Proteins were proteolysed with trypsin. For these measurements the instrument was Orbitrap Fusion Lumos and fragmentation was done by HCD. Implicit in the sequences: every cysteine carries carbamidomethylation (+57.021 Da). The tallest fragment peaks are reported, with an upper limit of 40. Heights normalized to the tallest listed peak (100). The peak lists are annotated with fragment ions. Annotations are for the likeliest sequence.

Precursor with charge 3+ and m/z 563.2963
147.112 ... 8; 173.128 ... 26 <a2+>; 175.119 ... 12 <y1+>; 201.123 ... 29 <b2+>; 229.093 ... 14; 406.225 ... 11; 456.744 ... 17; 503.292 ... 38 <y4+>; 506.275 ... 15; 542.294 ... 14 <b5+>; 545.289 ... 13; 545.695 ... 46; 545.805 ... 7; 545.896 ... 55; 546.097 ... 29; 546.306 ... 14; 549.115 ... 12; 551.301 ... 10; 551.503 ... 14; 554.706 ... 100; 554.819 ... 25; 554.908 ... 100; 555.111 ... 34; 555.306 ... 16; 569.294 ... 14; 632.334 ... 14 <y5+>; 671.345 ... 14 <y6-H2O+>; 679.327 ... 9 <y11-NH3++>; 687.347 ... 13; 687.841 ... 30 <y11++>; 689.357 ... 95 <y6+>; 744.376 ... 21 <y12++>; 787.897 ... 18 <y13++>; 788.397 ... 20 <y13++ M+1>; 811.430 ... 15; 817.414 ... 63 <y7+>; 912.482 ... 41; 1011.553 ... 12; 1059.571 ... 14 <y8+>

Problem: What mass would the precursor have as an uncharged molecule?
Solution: Taking the proton mass 1.00728 off the m/z and then multiplying by 3 gives 1686.867 Da.

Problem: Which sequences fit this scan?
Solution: LSINNSK(+114.04)QGESQLR (confidence 0.99)

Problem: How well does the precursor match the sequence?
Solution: Computed m/z 563.2956, giving +1.3 ppm error.

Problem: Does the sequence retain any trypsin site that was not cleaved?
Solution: None present.

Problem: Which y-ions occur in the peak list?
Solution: y1, y4, y5, y6, y7, y8, y11, y12 and y13.